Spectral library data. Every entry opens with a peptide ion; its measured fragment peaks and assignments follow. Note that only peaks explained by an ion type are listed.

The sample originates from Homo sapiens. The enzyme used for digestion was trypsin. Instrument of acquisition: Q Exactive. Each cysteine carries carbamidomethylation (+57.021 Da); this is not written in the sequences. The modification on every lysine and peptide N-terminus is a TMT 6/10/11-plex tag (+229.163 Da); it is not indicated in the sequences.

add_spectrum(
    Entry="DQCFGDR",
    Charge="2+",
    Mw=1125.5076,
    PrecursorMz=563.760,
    peak_mz=np.array([175.119,230.170,120.081,345.196,782.321,473.255,633.285,158.092,605.290,112.087,765.295,445.260,133.043,330.140,273.119,494.235,752.358,477.208,280.111,654.267,764.314,347.166,780.351,837.379,320.123,289.096,290.145,308.106]),
    rel=np.array([100,65,61,46,35,35,31,31,27,19,13,13,13,12,11,10,10,9,9,7,7,6,6,6,5,5,5,4]),
    ann=["y1","tag ion","Imm-F","b1","y6","b2","b3","y1-NH3","a3","Imm-R-NH3","y6-NH3","a2","Imm-C(cam)","y3-NH3","y2-NH3","y4","a4","y4-NH3","internal CF-CO","y5","y6-H2O","y3","b4","b5","internal FGD","internal QC","y2","internal CF"]
)
Probability: 99%

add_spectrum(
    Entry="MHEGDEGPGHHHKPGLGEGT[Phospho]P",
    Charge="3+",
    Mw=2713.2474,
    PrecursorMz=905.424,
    peak_mz=np.array([230.170,110.071,799.359,361.210,709.350,495.323,1139.495,627.312,333.215,498.268,256.128,985.422,928.399,116.070,275.124,454.229,1276.551,155.081,1248.559,247.130,470.275,638.781,632.383,612.298,400.183,199.107,187.071,439.156,268.165,707.308,541.744,599.313,159.076,561.244,900.402,1066.607]),
    rel=np.array([100,75,40,23,19,14,14,13,13,12,11,11,11,10,9,9,8,7,6,6,6,6,6,6,5,5,5,5,4,4,3,3,3,3,3,3]),
    ann=["tag ion","Imm-H","b5","b1","y8-H3PO4","internal HK","b9","b3","a1","b2","y3-H3PO4","b7","b6","y1","internal HH","internal PGLGE","b10","internal GP","a10","internal HH-CO","a2","b10^2","internal HHK","y7-H3PO4","b5^2","y2-H3PO4","internal EG","internal HEGD","internal PGL","b11^2","b8^2","a3","internal EG-CO","b9-H2O^2","a6","y9-H3PO4"]
)
Probability: 99%

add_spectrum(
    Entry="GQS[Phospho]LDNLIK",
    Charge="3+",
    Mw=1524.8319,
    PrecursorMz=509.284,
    peak_mz=np.array([376.275,489.359,230.170,484.271,712.382,826.424,415.250,597.355,287.191,602.442,387.254,230.077,924.404,810.357,259.196,359.248,716.488]),
    rel=np.array([100,60,38,29,27,24,20,16,12,7,7,5,5,3,3,2,2]),
    ann=["y1","y2","tag ion","b3-H3PO4","b5-H3PO4","b6-H3PO4","b2","b4-H3PO4","b1","y3","a2","internal DN","b6","b5","a1","y1-NH3","y4"]
)
Probability: 99%

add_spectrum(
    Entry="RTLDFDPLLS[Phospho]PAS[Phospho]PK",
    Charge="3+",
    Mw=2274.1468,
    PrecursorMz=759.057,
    peak_mz=np.array([473.326,376.274,489.264,230.169,977.521,358.216,613.379,120.080,542.349,715.429,537.791,960.500,698.397,480.258,1187.658]),
    rel=np.array([100,75,69,54,53,42,37,26,23,22,21,21,14,12,11]),
    ann=["y2","y1","b6^2","tag ion","b6","b4^2","y4-H3PO4","Imm-F","y3-H3PO4","b4","b7^2","b6-NH3","b4-NH3","b6-H2O^2","b8"]
)
Probability: 99%

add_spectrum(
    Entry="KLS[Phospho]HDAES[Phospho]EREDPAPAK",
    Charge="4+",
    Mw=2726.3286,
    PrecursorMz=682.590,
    peak_mz=np.array([712.453,544.364,230.170,376.275,511.312,385.270,615.402,447.311,294.217,110.071,755.887,272.686,453.798,587.427,350.759,621.336,611.351,169.097]),
    rel=np.array([100,97,69,40,34,19,18,15,14,11,11,9,9,9,7,6,6,6]),
    ann=["y5","y3","tag ion","y1","b5-H3PO4^2","b3-H3PO4^2","y4","y2","b1^2","Imm-H","y12-H3PO4^2","y3^2","b4-H3PO4^2","b1","b2^2","y9^2","b7-H3PO4^2","internal PA"]
)
Probability: 99%